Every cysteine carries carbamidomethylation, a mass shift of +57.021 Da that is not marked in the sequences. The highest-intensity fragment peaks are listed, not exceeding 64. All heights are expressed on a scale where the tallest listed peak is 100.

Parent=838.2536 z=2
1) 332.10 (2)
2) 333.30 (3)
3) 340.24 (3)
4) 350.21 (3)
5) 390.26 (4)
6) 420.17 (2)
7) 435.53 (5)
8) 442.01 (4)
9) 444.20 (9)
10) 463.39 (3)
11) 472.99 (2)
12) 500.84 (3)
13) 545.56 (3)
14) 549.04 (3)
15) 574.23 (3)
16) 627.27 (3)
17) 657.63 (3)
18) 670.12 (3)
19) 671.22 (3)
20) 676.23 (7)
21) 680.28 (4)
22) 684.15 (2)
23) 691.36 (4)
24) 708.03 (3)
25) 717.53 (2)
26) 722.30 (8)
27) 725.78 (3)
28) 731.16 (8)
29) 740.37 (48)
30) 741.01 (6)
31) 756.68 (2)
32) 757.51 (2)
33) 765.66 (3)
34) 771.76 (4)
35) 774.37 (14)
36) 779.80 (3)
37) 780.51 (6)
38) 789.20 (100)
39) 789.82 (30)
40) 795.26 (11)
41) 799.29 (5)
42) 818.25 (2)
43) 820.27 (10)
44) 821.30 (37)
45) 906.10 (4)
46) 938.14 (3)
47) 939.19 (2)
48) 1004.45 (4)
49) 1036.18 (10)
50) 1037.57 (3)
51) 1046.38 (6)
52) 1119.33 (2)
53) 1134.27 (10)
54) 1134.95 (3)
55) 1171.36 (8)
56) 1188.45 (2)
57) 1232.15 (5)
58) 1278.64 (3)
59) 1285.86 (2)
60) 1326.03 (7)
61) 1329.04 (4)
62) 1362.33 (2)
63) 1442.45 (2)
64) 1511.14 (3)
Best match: GCGDS(ph)DS(ph)S(ph)PEPLSK [95%]
Mods: phosphorylation on S5, phosphorylation on S7 and phosphorylation on S8; Calculated mass: 1674.4923 Da; Error: +0.2 ppm; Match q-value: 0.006; Species: Mus musculus; Stretches of unproven order: G1-S5, P9-E10, S13-K14
Identified fragments:
1) 332.10 (2) (unassigned)
2) 333.30 (3) (unassigned)
3) 340.24 (3) (unassigned)
4) 350.21 (3) (unassigned)
5) 390.26 (4) (unassigned)
6) 420.17 (2) (unassigned)
7) 435.53 (5) (unassigned)
8) 442.01 (4) (unassigned)
9) 444.20 (9) (y4)
10) 463.39 (3) (unassigned)
11) 472.99 (2) (unassigned)
12) 500.84 (3) (unassigned)
13) 545.56 (3) (unassigned)
14) 549.04 (3) (unassigned)
15) 574.23 (3) (b6-H3PO4)
16) 627.27 (3) (unassigned)
17) 657.63 (3) (unassigned)
18) 670.12 (3) (y6)
19) 671.22 (3) (unassigned)
20) 676.23 (7) (unassigned)
21) 680.28 (4) (unassigned)
22) 684.15 (2) (unassigned)
23) 691.36 (4) (unassigned)
24) 708.03 (3) (unassigned)
25) 717.53 (2) (unassigned)
26) 722.30 (8) (unassigned)
27) 725.78 (3) (unassigned)
28) 731.16 (8) (unassigned)
29) 740.37 (48) (unassigned)
30) 741.01 (6) (b7-H3PO4)
31) 756.68 (2) (unassigned)
32) 757.51 (2) (unassigned)
33) 765.66 (3) (unassigned)
34) 771.76 (4) (unassigned)
35) 774.37 (14) (unassigned)
36) 779.80 (3) (unassigned)
37) 780.51 (6) (unassigned)
38) 789.20 (100) (precursor-H3PO4^2+)
39) 789.82 (30) (unassigned)
40) 795.26 (11) (unassigned)
41) 799.29 (5) (unassigned)
42) 818.25 (2) (unassigned)
43) 820.27 (10) (y7-NH3)
44) 821.30 (37) (unassigned)
45) 906.10 (4) (unassigned)
46) 938.14 (3) (unassigned)
47) 939.19 (2) (unassigned)
48) 1004.45 (4) (y8)
49) 1036.18 (10) (unassigned)
50) 1037.57 (3) (unassigned)
51) 1046.38 (6) (unassigned)
52) 1119.33 (2) (y9)
53) 1134.27 (10) (b10-H3PO4)
54) 1134.95 (3) (unassigned)
55) 1171.36 (8) (unassigned)
56) 1188.45 (2) (y10-H3PO4)
57) 1232.15 (5) (b10)
58) 1278.64 (3) (unassigned)
59) 1285.86 (2) (unassigned)
60) 1326.03 (7) (unassigned)
61) 1329.04 (4) (b11)
62) 1362.33 (2) (unassigned)
63) 1442.45 (2) (b12)
64) 1511.14 (3) (unassigned)

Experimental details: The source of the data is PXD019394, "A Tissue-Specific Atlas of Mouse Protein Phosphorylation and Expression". Taxon: Mus musculus. Recorded for this sample: run type: fraction series; material: testis; extract: phosphopeptides, SCX-IMAC enrichment; fraction: 3. Digested with trypsin. The instrument in this experiment was LTQ Orbitrap; ions were fragmented by CID. Fragments were measured at unit resolution, so match them within 0.5 m/z.